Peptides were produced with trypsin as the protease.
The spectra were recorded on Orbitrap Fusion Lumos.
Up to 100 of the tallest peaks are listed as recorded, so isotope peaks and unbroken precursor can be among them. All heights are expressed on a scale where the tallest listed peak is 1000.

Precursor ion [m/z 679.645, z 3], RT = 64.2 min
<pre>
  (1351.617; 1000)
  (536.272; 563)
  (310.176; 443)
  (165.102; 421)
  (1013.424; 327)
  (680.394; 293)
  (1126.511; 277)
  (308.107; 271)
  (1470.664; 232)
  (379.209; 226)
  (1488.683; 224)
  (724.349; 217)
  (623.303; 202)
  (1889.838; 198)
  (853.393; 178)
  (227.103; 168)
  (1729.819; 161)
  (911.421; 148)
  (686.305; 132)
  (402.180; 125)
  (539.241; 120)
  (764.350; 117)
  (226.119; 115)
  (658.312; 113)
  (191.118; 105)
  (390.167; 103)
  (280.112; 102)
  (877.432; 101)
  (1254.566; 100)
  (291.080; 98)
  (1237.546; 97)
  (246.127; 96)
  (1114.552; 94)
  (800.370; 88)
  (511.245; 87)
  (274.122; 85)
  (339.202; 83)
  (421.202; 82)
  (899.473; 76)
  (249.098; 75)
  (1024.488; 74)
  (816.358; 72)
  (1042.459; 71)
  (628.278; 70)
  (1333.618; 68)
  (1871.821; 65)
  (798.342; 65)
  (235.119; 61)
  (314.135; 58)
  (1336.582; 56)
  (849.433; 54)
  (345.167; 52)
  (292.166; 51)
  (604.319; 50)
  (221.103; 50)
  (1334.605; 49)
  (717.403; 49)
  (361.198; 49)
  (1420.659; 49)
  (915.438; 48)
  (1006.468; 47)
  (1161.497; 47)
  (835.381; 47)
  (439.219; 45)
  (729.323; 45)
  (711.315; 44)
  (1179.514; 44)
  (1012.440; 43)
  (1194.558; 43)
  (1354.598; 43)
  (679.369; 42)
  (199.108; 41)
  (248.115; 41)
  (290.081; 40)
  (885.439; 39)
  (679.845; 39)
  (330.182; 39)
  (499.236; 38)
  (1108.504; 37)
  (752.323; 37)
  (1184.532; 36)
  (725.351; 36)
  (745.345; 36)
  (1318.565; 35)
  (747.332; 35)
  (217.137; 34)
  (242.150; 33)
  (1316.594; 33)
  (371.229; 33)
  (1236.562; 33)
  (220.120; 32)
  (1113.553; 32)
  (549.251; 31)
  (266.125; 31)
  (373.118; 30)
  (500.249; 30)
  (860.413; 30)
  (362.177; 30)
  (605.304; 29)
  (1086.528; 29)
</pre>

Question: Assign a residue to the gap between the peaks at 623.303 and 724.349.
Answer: Taking the difference yields 101.046, in agreement with threonine (T), residue mass 101.048.

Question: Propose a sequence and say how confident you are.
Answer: FC[+57.0215]LQHPQLC[+57.0215]ETSPEYK 99%

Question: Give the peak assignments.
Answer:
  199.108 PE-28 internal
  226.119 PQ internal
  227.103 PE internal
  235.119 HP internal
  242.150 LQ internal
  246.127 C[+57.0215]L-28 internal
  266.125 QH internal
  274.122 C[+57.0215]L internal
  280.112 a2
  290.081 C[+57.0215]E internal
  292.166 y2-18
  308.107 b2
  310.176 y2
  314.135 SPE internal
  339.202 PQL internal
  379.209 LQH internal
  390.167 PEY internal
  402.180 C[+57.0215]LQ internal
  439.219 y3
  499.236 PQLC[+57.0215] internal
  536.272 y4
  539.241 C[+57.0215]LQH internal
  549.251 b4
  623.303 y5
  628.278 PQLC[+57.0215]E internal
  658.312 a5
  686.305 b5
  724.349 y6
  725.351 y6 iso1
  729.323 PQLC[+57.0215]ET internal
  835.381 y7-18
  853.393 y7
  911.421 b7
  1013.424 y8
  1108.504 y9-18
  1126.511 y9
  1184.532 b9
  1236.562 y10-18
  1237.546 y10-17
  1254.566 y10
  1333.618 y11-18
  1334.605 y11-17
  1351.617 y11
  1470.664 y12-18
  1488.683 y12
  1729.819 y14
  1871.821 y15-18
  1889.838 y15